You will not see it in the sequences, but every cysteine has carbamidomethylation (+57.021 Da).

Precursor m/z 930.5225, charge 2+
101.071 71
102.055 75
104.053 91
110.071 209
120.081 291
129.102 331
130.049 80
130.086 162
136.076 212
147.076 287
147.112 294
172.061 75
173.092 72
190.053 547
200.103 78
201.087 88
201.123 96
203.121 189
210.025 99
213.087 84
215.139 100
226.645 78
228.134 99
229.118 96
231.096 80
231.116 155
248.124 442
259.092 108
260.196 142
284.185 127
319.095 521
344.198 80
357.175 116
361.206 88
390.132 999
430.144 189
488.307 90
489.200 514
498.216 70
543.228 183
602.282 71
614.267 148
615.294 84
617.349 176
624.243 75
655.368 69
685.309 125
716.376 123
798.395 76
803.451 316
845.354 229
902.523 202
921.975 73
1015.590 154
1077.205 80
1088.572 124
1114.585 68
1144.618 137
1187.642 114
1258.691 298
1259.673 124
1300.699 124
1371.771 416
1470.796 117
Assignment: MVIGTMLVKDVIQALTQ
Conf.: 0.98
Not ruled out: n/a
Modified residues: none | Molecular formula: C82H146N20O24S2 | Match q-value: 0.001 | Source protein: AP-3 complex subunit beta-2 (AP3B2, Q13367) | Protein positions: 1066-1082 | Organism: Homo sapiens | Precursor neutral mass: 1859.030 Da | Order taken from the database: M1-V2, G4-V8, K9-D10, I12-A14
Peak annotations: Q immonium = 101.071; M immonium = 104.053; y1-NH3 = 130.049; y1 = 147.076; a2 = 203.121; y2-NH3 = 231.096; b2 = 231.116; y2 = 248.124; b3 = 344.198; y3 = 361.206; b6-H2O = 615.294; y6-H2O = 655.368; y9 = 1015.590; b10 = 1088.572; b11 = 1187.642

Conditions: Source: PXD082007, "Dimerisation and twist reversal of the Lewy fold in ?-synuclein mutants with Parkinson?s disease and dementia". The sample comes from Homo sapiens. Digestion was done with trypsin. Ion dissociation was performed by HCD.